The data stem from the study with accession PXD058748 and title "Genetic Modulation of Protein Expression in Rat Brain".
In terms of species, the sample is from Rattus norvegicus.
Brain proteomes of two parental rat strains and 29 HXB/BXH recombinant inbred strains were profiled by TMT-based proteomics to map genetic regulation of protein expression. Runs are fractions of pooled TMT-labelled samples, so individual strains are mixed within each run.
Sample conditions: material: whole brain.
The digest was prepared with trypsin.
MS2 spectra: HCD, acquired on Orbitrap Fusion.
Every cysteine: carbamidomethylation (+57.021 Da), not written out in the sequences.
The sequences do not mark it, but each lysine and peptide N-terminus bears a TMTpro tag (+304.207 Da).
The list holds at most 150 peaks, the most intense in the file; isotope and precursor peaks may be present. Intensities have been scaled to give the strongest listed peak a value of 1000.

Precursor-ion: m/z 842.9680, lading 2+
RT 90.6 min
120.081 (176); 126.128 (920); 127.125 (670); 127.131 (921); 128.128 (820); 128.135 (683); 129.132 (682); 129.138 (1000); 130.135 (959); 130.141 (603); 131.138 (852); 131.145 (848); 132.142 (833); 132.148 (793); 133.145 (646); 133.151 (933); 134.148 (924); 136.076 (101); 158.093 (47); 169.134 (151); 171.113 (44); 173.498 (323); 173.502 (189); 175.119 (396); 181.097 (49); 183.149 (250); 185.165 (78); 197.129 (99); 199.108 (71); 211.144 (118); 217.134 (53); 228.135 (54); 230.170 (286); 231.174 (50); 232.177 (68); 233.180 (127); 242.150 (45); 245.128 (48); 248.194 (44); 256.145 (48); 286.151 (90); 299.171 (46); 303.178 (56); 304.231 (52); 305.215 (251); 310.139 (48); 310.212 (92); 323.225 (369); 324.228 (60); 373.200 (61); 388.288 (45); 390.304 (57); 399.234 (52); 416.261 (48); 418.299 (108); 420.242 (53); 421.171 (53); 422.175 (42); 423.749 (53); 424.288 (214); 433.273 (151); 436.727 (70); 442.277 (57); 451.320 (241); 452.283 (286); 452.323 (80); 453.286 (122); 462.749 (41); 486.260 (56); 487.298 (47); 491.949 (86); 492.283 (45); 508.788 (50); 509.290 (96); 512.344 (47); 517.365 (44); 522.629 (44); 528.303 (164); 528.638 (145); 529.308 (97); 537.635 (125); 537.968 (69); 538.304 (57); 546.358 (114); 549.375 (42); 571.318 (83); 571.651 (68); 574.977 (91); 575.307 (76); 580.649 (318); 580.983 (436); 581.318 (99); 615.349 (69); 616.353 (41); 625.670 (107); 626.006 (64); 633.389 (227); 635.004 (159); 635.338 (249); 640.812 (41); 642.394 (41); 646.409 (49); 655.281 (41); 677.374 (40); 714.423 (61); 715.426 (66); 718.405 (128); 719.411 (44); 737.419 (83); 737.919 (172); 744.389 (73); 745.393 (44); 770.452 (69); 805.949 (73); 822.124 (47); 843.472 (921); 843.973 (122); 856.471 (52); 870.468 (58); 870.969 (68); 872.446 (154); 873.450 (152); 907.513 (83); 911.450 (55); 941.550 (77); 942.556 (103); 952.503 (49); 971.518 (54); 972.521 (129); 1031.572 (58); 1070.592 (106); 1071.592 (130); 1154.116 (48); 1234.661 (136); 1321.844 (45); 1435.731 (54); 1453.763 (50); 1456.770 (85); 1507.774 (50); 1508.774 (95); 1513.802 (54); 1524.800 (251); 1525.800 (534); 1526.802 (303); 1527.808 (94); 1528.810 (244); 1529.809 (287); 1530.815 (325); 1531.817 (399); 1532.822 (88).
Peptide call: FYEQVVQAIQR
How sure: 99%
Alternatives: -
Modifications: only the fixed ones
Precursor mass error: -3.2 ppm
Backbone bonds with an ion: 10 of 10
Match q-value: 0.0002
Taxon: Rattus norvegicus
Measured neutral mass: 1683.921 Da
Stretches of unproven order: none
Ion assignments:
mz,ion
120.081,imm. F
126.128,reporter ion
127.125,reporter ion
127.131,reporter ion
128.128,reporter ion
128.135,reporter ion
129.132,reporter ion
129.138,reporter ion
130.135,reporter ion
130.141,reporter ion
131.138,reporter ion
131.145,reporter ion
132.142,reporter ion
132.148,reporter ion
133.145,reporter ion
133.151,reporter ion
134.148,reporter ion
136.076,imm. Y
158.093,y1-NH3
175.119,y1
286.151,y2-NH3
303.178,y2
305.215,cleaved tag
399.234,y3-NH3
416.261,y3
424.288,a1
452.283,b1
453.286,b1+i
487.298,y4
615.349,b2
616.353,b2+i
714.423,y6
744.389,b3
745.393,b3+i
872.446,b4
873.450,b4+i
941.550,y8
971.518,b5
1070.592,b6
1071.592,b6+i